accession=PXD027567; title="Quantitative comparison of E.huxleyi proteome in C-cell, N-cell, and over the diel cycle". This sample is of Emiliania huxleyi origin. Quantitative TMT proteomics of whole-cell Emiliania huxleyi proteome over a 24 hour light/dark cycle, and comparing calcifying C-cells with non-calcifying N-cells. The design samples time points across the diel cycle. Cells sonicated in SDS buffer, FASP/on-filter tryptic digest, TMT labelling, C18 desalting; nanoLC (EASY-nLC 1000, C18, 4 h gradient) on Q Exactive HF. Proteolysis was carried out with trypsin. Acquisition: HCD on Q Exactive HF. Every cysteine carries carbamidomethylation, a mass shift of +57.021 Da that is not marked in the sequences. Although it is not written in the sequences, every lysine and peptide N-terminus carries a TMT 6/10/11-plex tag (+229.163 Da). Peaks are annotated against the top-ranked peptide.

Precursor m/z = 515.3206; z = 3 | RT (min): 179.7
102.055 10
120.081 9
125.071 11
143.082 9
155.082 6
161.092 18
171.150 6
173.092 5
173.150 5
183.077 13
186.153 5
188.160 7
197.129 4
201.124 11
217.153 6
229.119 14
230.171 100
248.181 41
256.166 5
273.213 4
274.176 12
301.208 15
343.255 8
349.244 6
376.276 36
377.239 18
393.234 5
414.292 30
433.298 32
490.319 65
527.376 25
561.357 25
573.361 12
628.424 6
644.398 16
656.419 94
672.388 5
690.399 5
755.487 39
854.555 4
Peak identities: 376.276 = y1 | 433.298 = y2 | 217.153 = y2(2+) | 490.319 = y3 | 561.357 = y4 | 690.399 = y5 | 301.208 = b1 | 414.292 = b2 | 527.376 = b3 | 656.419 = b4 | 755.487 = b5 | 854.555 = b6 | 672.388 = y5-18 | 273.213 = a1 | 628.424 = a4 | 201.124 = int EV-28 | 229.119 = int EV | 102.055 = immonium E | 230.171 = whole tag
Leading candidate: ALLEVVEAGGK
Chance of being right: 99%
Lower-ranked matches: n/a
Elemental formula: C64[13C]8H124N14[15N]2O20; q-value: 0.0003